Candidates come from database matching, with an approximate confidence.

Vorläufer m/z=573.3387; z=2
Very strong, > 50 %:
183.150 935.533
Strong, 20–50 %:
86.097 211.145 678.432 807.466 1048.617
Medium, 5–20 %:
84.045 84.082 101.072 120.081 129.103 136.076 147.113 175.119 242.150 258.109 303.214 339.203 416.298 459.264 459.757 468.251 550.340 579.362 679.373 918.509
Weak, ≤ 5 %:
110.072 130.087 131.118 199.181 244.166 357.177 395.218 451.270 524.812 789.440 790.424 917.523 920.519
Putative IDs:
  PLQEVYIRK (prob. 99%)
Modifications: none; Formula: C53H88N14O14; Neutral mass: 1144.663 Da; Residues the ladder does not order: none
Marked peaks: 84.045 (imm E-H2O) | 84.082 (imm K-NH3) | 86.097 (imm L/I) | 101.072 (imm Q) | 129.103 (y1-H2O) | 130.087 (y1-NH3) | 136.076 (imm Y) | 147.113 (y1) | 183.150 (a2) | 211.145 (b2) | 242.150 (internal LQ) | 258.109 (internal QE) | 303.214 (y2) | 339.203 (b3) | 357.177 (internal QEV) | 416.298 (y3) | 459.264 (y7-H2O^2) | 459.757 (y7-NH3^2) | 468.251 (b4) | 524.812 (y8^2) | 579.362 (y4) | 678.432 (y5) | 917.523 (y7-H2O) | 918.509 (y7-NH3) | 935.533 (y7) | 1048.617 (y8)

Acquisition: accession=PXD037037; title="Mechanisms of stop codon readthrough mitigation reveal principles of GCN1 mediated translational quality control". Organisms in this study: Caenorhabditis elegans and Homo sapiens. The digest was prepared with trypsin. Fragmentation: HCD; instrument: Q Exactive HF.